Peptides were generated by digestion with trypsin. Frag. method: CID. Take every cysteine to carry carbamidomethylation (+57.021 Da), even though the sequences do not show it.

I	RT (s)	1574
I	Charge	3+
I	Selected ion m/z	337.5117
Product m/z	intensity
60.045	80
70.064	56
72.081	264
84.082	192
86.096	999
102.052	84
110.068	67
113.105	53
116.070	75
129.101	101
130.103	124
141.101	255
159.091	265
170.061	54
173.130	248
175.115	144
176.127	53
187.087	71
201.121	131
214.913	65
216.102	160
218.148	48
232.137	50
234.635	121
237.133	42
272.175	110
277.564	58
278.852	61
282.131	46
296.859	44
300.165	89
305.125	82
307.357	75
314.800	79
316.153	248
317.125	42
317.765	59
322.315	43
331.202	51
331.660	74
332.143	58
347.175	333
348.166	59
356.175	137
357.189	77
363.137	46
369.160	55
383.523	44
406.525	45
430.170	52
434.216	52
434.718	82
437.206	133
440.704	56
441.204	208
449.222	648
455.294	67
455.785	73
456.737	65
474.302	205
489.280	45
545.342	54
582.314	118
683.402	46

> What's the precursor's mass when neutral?
A neutral mass of 1009.513 Da follows from (m/z − 1.00728) × 3.

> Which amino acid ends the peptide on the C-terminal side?
Arginine, i.e. R.

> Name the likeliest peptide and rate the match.
LWENHVGR
Probability correct: 0.99
Not ruled out: n/a

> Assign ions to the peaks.
mz,ion
175.12,y_1
232.14,y_2
331.20,y_3
234.64,y_4 2+
582.31,y_5
356.18,y_6 2+
449.22,y_7 2+
300.17,b_2
347.18,y_6-H2O 2+
440.70,y_7-NH3 2+
331.66,b_5-H2O 2+
332.14,b_5-NH3 2+
272.18,a_2
237.13,internal HV
430.17,internal WEN
72.08,imm. V
86.10,imm. L/I
110.07,imm. H
159.09,imm. W

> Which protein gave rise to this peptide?
Metal-dependent carboxypeptidase (HFX_0384, I3R1L0), residues 302 to 309.